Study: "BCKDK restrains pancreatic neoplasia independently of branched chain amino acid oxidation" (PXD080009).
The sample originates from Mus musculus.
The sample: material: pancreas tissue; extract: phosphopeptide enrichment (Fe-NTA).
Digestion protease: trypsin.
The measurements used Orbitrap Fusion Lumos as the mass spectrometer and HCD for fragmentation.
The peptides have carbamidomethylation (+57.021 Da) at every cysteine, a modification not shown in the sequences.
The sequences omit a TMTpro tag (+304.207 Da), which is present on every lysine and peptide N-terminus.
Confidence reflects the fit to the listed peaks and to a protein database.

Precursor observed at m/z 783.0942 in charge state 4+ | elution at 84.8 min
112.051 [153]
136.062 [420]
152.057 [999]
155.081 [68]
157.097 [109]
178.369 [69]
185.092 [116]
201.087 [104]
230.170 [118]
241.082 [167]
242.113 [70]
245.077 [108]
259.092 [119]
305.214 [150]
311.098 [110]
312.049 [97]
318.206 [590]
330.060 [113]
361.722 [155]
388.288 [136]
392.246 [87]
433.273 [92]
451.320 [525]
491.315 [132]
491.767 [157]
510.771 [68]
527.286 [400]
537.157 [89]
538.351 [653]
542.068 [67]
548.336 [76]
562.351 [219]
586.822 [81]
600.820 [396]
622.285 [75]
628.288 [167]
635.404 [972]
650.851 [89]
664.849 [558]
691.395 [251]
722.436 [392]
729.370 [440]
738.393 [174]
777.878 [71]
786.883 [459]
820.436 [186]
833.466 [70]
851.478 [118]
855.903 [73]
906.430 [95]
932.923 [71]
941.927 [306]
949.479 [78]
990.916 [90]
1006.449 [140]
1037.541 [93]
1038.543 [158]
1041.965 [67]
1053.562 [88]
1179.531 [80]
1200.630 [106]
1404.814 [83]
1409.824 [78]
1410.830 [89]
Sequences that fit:
* RTEGYAAFQEDS[+79.9663]S[+79.9663]GDEAESPSK 0.99
Molecular formula: C113[13C]14H197N29[15N]4O54P2
Theoretical neutral mass: 3128.3510 Da
Precursor error: -1.1 ppm
Matched intensity: 54%
Backbone bonds with an ion: 11 of 21
Measured neutral mass: 3128.348 Da
Stretches of unproven order: R1-A6, S12-A17
Fragment matches:
- y1, 451.320
- y2, 538.351
- y3, 635.404
- y3^2+, 318.206
- y4, 722.436
- y4^2+, 361.722
- y5, 851.478
- b6^2+, 491.767
- b7, 1053.562
- b7^2+, 527.286
- b8, 1200.630
- b8^2+, 600.820
- b9^2+, 664.849
- b10^2+, 729.370
- b11^2+, 786.883
- y5-H2O, 833.466
- b11-H2O^2+, 777.878
- b15-H3PO4^2+, 990.916
- int(SP-CO), 157.097
- int(SP), 185.092
- int(EA), 201.087
- int(ED), 245.077
- cleaved tag, 305.214